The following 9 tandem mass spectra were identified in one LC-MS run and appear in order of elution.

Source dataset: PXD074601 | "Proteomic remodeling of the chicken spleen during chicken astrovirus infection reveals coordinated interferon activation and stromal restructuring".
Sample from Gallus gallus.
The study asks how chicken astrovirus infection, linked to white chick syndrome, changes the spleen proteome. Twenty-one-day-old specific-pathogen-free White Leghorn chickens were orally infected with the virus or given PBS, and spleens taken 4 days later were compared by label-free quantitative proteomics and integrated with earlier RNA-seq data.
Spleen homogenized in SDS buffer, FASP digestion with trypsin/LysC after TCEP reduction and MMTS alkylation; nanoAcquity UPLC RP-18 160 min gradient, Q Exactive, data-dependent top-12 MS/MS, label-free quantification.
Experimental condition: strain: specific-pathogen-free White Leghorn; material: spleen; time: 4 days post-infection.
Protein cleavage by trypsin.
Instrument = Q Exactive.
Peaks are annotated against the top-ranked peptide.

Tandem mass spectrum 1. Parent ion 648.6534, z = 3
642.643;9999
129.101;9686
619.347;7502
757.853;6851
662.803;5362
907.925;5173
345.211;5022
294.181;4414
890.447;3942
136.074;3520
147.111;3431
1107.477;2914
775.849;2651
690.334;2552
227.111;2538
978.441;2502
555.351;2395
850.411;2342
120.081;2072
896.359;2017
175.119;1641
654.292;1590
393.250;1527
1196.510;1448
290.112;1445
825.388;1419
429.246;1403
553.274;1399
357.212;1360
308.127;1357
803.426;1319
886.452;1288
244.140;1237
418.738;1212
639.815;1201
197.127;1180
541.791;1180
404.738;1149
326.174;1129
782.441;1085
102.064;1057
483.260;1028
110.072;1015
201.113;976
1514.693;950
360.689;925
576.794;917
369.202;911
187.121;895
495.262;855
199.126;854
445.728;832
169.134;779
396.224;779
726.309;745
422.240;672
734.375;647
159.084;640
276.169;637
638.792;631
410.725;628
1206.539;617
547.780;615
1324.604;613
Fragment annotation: 147.111: y_1, 294.181: y_2, 393.250: y_3, 197.127: y_3^2+, 619.347: y_5, 734.375: y_6, 978.441: y_8, 1107.477: y_9, 1206.539: y_10, 1514.693: y_13, 757.853: y_13^2+, 850.411: y_15^2+, 907.925: y_16^2+, 429.246: b_4, 369.202: b_7^2+, 418.738: b_8^2+, 483.260: b_9^2+, 547.780: b_10^2+, 1324.604: b_12, 662.803: b_12^2+, 775.849: b_14^2+, 825.388: b_15^2+, 129.101: y_1-18, 276.169: y_2-18, 360.689: b_7-17^2+, 654.292: b_12-17^2+, 642.643: prec-17^3+, 326.174: int. PEV, 120.081: imm F
Best candidate: KDGKPPNVEEDDPEVFK via the M+1 peak
Match confidence: 99%
Modified residues: none | Monoisotopic mass: 1941.9320 Da | Protein match: DnaJ homolog subfamily C member 8 (DNAJC8, F1ND15)

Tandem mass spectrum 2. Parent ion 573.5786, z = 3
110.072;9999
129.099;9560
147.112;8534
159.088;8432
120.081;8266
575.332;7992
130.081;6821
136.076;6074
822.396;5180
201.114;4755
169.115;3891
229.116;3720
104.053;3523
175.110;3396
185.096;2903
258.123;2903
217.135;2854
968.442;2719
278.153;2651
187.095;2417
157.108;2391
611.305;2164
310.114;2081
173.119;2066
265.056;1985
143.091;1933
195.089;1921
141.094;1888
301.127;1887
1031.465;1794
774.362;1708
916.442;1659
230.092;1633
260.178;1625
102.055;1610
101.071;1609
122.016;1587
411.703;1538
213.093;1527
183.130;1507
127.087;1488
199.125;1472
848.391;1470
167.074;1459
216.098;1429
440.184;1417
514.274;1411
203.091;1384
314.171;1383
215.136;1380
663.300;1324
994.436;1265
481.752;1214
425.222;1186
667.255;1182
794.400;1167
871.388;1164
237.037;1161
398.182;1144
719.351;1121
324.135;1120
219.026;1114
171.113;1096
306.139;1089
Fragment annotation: 147.112: y_1, 278.153: y_2, 425.222: y_3, 611.305: y_4, 822.396: y_6, 411.703: y_6^2+, 994.436: y_8, 310.114: int. DGH, 398.182: int. PNW, 104.053: imm M, 110.072: imm H, 120.081: imm F, 136.076: imm Y
Best candidate: NDGHYHGDPNWFMK via the M+1 peak
Match confidence: 90%
Modified residues: none | Monoisotopic mass: 1716.7103 Da | Protein match: Transgelin (TAGLN, P19966)

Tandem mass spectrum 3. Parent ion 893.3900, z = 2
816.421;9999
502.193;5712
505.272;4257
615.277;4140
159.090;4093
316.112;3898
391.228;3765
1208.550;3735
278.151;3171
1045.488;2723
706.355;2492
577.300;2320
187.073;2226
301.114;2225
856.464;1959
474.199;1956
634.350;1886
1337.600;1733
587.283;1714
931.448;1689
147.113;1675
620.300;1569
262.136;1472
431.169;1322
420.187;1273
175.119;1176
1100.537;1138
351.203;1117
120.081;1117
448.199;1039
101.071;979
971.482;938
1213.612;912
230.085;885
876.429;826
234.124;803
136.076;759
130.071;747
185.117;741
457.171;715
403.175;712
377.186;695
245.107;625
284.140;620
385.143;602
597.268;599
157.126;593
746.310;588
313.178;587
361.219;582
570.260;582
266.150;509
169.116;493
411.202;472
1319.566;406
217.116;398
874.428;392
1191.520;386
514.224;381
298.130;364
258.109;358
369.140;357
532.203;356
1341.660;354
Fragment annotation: 175.119: y_1, 361.219: y_3, 505.272: y_5, 620.300: y_6, 816.421: y_8, 931.448: y_9, 1045.488: y_10, 1208.550: y_11, 1337.600: y_12, 187.073: b_2, 301.114: b_3, 1191.520: y_11-17, 120.081: imm F, 136.076: imm Y
Best candidate: ADNFEYNDPVDGSVSR via the M+1 peak
Match confidence: 99%
Modified residues: none | Monoisotopic mass: 1783.7649 Da

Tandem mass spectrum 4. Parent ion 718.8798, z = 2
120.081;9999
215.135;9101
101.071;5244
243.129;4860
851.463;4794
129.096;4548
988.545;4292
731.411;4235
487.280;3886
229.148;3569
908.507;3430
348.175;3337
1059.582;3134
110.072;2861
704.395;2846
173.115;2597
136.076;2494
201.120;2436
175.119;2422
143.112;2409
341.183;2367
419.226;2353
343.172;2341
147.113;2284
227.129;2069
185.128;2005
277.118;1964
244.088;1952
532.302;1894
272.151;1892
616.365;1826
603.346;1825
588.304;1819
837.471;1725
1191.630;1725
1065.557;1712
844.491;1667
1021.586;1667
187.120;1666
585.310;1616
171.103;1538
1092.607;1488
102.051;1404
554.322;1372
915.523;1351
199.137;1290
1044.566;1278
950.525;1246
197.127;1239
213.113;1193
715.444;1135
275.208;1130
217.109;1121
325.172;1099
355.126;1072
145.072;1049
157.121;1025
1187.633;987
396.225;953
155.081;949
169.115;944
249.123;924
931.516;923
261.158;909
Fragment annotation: 147.113: y_1, 419.226: y_5, 603.346: y_7, 704.395: y_8, 851.463: y_9, 950.525: y_10, 1065.557: y_11, 588.304: y_12-18^2+, 101.071: imm Q, 120.081: imm F
Best candidate: LEQDVFTALAGSGK via the M+1 peak
Match confidence: 99%
Modified residues: none | Monoisotopic mass: 1434.7355 Da | Protein match: GDP-mannose pyrophosphorylase A (GMPPA, F1NYN9)

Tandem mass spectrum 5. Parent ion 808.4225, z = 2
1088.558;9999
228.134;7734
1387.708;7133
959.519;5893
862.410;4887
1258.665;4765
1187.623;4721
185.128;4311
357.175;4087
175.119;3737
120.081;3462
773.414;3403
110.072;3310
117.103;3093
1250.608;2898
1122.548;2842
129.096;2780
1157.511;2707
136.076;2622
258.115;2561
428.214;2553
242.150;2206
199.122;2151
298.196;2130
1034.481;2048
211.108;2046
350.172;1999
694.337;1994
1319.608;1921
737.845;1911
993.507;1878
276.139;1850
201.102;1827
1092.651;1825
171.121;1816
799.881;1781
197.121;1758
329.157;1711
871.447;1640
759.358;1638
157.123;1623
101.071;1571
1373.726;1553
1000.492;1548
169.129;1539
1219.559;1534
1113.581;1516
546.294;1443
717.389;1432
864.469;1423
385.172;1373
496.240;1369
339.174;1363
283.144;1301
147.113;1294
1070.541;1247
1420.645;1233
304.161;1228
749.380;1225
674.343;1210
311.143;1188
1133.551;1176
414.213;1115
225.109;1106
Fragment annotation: 175.119: y_1, 304.161: y_2, 674.343: y_5, 773.414: y_6, 959.519: y_8, 1088.558: y_9, 1187.623: y_10, 1258.665: y_11, 1387.708: y_12, 228.134: b_2, 357.175: b_3, 428.214: b_4, 1070.541: y_9-18, 749.380: y_13-18^2+, 211.108: b_2-17, 101.071: imm Q
Best candidate: VQEAVESVVQELER via the M+1 peak
Match confidence: 99%
Modified residues: none | Monoisotopic mass: 1613.8261 Da | Protein match: Protein FAM136A (A0A8V0Z7A5)

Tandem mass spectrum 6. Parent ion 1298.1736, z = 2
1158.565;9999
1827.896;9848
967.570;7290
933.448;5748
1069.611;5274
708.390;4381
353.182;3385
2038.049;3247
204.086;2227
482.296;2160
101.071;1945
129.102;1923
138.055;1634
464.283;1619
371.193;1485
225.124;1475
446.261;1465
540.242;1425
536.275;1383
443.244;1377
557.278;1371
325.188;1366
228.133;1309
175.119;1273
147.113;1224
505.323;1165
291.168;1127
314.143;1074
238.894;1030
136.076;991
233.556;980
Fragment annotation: 147.113: y_1, 291.168: y_3, 933.448: y_9, 1158.565: y_11, 2038.049: y_20, 371.193: b_3, 129.102: y_1-18, 225.124: b_2-18, 353.182: b_3-18, 325.188: int. NPL, 482.296: int. PSALL, 101.071: imm Q
Best candidate: ELQANPLPSALLSTPQPEESSLGSK via the M+2 peak
Match confidence: 85%
Modified residues: none | Monoisotopic mass: 2592.3283 Da

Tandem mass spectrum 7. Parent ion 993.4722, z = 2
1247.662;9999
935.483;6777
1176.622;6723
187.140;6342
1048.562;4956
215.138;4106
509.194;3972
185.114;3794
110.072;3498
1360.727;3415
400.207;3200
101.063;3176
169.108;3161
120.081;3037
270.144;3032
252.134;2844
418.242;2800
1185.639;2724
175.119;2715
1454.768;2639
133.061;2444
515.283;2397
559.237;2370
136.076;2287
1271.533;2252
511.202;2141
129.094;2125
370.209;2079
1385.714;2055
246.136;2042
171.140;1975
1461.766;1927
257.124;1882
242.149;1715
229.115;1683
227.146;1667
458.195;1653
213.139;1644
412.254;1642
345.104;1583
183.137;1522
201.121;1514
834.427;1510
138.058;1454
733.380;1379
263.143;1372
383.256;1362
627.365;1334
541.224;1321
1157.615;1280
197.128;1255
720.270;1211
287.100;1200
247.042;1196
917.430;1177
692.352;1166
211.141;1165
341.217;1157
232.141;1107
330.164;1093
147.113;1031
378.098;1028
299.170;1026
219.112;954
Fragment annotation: 175.119: y_1, 232.141: y_2, 418.242: y_4, 733.380: y_7, 834.427: y_8, 935.483: y_9, 1048.562: y_10, 1176.622: y_11, 1247.662: y_12, 1360.727: y_13, 1461.766: y_14, 720.270: b_7-18
Best candidate: AC(+45.99)SDTTLAQITTSLDSVGR via the M+1 peak
Match confidence: 99%
Modified residues: methylthio (MMTS) blocking on C2 | Monoisotopic mass: 1983.9241 Da | Protein match: G protein subunit beta 4 (GNB4, E1BW98)

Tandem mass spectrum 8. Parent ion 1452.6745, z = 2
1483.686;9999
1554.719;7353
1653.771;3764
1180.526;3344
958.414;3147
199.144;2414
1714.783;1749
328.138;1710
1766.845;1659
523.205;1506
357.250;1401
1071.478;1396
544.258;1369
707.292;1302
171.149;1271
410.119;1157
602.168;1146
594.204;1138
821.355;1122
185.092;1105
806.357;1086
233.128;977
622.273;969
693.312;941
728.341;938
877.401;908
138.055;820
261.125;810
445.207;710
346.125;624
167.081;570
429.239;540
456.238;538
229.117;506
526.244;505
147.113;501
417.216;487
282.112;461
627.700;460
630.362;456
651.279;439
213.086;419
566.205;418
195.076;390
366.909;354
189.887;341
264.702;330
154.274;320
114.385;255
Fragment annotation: 147.113: y_1, 357.250: y_3, 821.355: y_7, 958.414: y_8, 1071.478: y_9, 1483.686: y_13, 1554.719: y_14, 1653.771: y_15, 1180.526: y_21^2+, 199.144: b_2, 429.239: b_4, 544.258: b_5, 728.341: b_7, 526.244: b_5-18, 171.149: a_2, 167.081: int. PS-18, 185.092: int. PS, 213.086: int. DP, 229.117: int. VE, 233.128: int. PY-28, 261.125: int. PY, 346.125: int. ETD, 410.119: int. PYC(+45.99), 445.207: int. PSPY, 523.205: int. PYC(+45.99)I, 594.204: int. PSPYC(+45.99), 622.273: int. PYC(+45.99)IV, 693.312: int. PYC(+45.99)IVA
Best candidate: VVETDPSPYC(+45.99)IVAPDTVIHC(+45.99)EGEPIK via the M+1 peak
Match confidence: 90%
Modified residues: methylthio (MMTS) blocking on C10 and methylthio (MMTS) blocking on C20 | Monoisotopic mass: 2902.3261 Da

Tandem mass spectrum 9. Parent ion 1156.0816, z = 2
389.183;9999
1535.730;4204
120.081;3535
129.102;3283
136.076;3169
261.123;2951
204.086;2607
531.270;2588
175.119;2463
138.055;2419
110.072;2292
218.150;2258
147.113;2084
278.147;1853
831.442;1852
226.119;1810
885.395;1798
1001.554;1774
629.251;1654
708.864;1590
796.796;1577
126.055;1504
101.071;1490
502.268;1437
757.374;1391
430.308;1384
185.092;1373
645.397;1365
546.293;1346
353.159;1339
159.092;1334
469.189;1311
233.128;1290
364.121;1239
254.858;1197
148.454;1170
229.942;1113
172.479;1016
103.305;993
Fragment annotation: 147.113: y_1, 218.150: y_2, 430.308: y_4, 645.397: y_6, 831.442: y_8, 1001.554: y_10, 1535.730: y_15, 129.102: y_1-18, 185.092: b_2-18, 757.374: b_7-18, 389.183: int. PYQ, 502.268: int. PYQI, 101.071: imm Q, 136.076: imm Y
Best candidate: TTPYQIAC(+45.99)GISQGLADNTVIAK via the M+1 peak
Match confidence: 90%
Modified residues: methylthio (MMTS) blocking on C8 | Monoisotopic mass: 2309.1396 Da